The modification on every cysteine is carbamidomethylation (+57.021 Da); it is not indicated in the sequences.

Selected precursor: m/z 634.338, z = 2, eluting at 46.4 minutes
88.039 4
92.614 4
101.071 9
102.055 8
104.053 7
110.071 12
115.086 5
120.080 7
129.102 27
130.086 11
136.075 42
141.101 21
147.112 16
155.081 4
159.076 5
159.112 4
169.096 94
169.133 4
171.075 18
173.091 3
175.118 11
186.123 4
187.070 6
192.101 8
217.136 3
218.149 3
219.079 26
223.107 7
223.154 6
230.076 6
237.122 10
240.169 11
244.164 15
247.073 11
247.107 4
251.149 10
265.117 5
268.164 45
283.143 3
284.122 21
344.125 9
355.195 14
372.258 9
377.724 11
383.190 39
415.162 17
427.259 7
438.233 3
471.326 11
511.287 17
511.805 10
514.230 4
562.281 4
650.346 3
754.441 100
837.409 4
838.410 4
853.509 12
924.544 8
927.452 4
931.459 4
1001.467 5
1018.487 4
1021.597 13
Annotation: 147.112 = y1, 244.164 = y2, 372.258 = y3, 471.326 = y4, 754.441 = y7, 377.724 = y7(2+), 853.509 = y8, 427.259 = y8(2+), 924.544 = y9, 1021.597 = y10, 247.073 = b2, 344.125 = b3, 415.162 = b4, 514.230 = b5, 129.102 = y1-18, 130.086 = y1-17, 88.039 = a1, 219.079 = a2, 268.164 = int(PAV), 284.122 = int(PAD), 383.190 = int(VPAD), 511.287 = int(PADVK), 104.053 = Imm-M
Best candidate: DMPAVPADVKPK
Confidence: 0.99
Modified residues: none
Monoisotopic mass: 1266.6642 Da
Backbone bonds with an ion: 8 of 11
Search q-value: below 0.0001
Residues whose order the peaks leave open: D1-M2, P6-D8

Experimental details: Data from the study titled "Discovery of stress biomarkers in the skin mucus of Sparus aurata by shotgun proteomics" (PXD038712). The sample was taken from Sparus aurata. Sample details: material: skin mucus; treatment: hypoxia. The enzyme used for digestion was trypsin. The instrument was Q Exactive.